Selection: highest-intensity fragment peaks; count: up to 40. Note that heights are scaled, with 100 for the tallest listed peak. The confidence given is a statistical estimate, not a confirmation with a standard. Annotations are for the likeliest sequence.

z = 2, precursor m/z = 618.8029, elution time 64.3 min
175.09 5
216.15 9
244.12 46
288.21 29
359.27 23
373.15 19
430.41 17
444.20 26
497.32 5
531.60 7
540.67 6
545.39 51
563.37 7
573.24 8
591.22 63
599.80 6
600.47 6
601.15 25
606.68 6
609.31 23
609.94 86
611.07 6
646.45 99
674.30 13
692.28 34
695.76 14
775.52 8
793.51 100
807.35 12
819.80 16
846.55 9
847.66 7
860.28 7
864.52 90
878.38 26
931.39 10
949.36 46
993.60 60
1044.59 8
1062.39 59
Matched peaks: 175.09 [y1+ +R]; 288.21 [y2+ +I]; 359.27 [y3+ +A]; 430.41 [y4+ +A]; 545.39 [y5+ +D]; 646.45 [y6+ +T]; 793.51 [y7+ +F]; 864.52 [y8+ +A]; 993.60 [y9+ +E]; 497.32 [y9++]; 244.12 [b2+ +GW]; 373.15 [b3+ +E]; 444.20 [b4+ +A]; 591.22 [b5+ +F]; 692.28 [b6+ +T]; 807.35 [b7+ +D]; 878.38 [b8+ +A]; 949.36 [b9+ +A]; 1062.39 [b10+ +I]; 775.52 [y7-H2O+]; 846.55 [y8-H2O+]; 573.24 [b5-H2O+]; 674.30 [b6-H2O+]; 860.28 [b8-H2O+]; 931.39 [b9-H2O+]; 1044.59 [b10-H2O+]; 216.15 [a2+]; 563.37 [a5+]; 609.94 [parent-H2O++]
Likeliest peptide: GWEAFTDAAIR
Probability correct: 99%
Formula: C56H81N15O17
Error: -1.8 ppm
Matched intensity: 89%
Source protein: Uracil-DNA glycosylase (ung, Q8A5V6)
Location: 140-150
Taxon: Bacteroides thetaiotaomicron
Order not shown by the fragments: G1-W2

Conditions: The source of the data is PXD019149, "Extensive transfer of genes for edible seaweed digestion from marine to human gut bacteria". Sample organism: Bacteroides thetaiotaomicron. Sample conditions: strain: 3731. Proteins were cut into peptides with trypsin. Spectra were acquired by CID fragmentation; the instrument was LTQ Orbitrap Classic. Fragment masses are of low resolution, good to about 0.5 m/z.